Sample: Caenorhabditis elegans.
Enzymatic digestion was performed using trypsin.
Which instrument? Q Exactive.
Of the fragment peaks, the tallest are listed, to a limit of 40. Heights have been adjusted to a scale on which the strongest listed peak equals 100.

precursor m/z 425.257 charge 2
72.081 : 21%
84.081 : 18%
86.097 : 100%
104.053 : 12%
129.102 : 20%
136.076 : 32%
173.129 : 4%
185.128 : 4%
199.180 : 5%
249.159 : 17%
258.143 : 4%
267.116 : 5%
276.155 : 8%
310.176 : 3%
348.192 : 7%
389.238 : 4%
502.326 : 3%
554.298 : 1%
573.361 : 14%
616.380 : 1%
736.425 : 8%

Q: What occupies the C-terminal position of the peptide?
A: K = lysine.

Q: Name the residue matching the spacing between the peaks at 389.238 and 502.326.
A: The gap comes to 113.088. The residue that fits is leucine or isoleucine (L/I), residue mass 113.084.

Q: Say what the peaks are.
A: immonium K-NH3 84.081; immonium L/I 86.097; y(1)-H2O 129.102; immonium Y 136.076; int. AL 185.128; a(2) 249.159; y(2)-H2O 258.143; y(2) 276.155; b(3) 348.192; y(3) 389.238; y(4) 502.326; y(5) 573.361; y(6) 736.425

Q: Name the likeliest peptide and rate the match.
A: IYALIEK [high, 99%]

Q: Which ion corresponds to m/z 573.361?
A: The ion y(5) gives the peak at m/z 573.361; it corresponds to the last 5 residues (ALIEK), charge 1+.

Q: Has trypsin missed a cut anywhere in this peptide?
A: No site was missed.

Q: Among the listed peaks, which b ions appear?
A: b3.